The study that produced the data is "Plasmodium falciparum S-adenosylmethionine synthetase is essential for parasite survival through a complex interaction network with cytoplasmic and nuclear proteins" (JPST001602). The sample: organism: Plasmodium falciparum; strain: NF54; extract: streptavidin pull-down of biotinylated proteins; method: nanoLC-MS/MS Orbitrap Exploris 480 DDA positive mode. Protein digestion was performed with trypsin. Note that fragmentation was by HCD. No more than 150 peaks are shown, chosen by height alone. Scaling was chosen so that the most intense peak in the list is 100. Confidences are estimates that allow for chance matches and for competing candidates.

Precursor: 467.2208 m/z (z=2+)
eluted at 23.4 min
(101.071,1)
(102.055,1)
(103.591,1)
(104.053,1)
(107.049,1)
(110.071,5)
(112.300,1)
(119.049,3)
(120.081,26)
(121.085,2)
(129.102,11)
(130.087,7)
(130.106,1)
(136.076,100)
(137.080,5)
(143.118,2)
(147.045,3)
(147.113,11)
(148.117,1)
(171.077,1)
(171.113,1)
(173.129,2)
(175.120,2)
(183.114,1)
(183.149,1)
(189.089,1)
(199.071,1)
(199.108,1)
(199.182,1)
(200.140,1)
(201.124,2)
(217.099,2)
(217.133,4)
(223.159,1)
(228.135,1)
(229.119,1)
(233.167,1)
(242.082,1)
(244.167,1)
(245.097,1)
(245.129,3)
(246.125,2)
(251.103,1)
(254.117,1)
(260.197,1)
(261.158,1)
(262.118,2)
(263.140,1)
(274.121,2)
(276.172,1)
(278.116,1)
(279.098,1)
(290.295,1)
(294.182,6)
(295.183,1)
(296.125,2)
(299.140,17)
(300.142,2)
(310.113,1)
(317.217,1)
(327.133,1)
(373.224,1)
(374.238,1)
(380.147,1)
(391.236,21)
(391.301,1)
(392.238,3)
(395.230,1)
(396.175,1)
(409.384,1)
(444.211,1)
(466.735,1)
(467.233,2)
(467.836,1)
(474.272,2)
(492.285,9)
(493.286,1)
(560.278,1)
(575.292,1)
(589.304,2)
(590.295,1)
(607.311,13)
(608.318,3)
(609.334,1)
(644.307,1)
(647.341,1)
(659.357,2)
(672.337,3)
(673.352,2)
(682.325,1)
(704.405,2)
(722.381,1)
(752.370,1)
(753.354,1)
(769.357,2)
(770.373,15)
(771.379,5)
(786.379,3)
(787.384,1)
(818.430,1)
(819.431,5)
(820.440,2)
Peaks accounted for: 147.113 y1 +K; 294.182 y2 +F; 391.236 y3 +P; 492.285 y4 +T; 607.311 y5 +D; 770.373 y6 +Y; 327.133 b2 +YY; 129.102 y1-18; 130.087 y1-17; 276.172 y2-18; 373.224 y3-18; 474.272 y4-18; 589.304 y5-18; 752.370 y6-18; 753.354 y6-17; 299.140 a2; 171.113 internal-TP-28; 199.108 internal-TP; 217.133 internal-PF-28; 245.129 internal-PF; 251.103 internal-YD-28; 279.098 internal-YD; 380.147 internal-YDT; 120.081 immonium F; 136.076 immonium Y; 121.085 immonium F isotope; 130.106 y1-18 isotope; 137.080 immonium Y isotope; 148.117 y1 isotope; 295.183 y2 isotope; 300.142 a2 isotope; 392.238 y3 isotope; 493.286 y4 isotope; 608.318 y5 isotope; 771.379 y6 isotope
Match: YYDTPFK (prob. 0.99)
Formula: C46H60N8O13
Calculated monoisotopic mass: 932.4280 Da
Precursor mass error: -1.0 ppm
Intensity explained: 75%
Bond coverage: 6 of 6
Precursor neutral mass: 932.427 Da
Order not shown by the fragments: none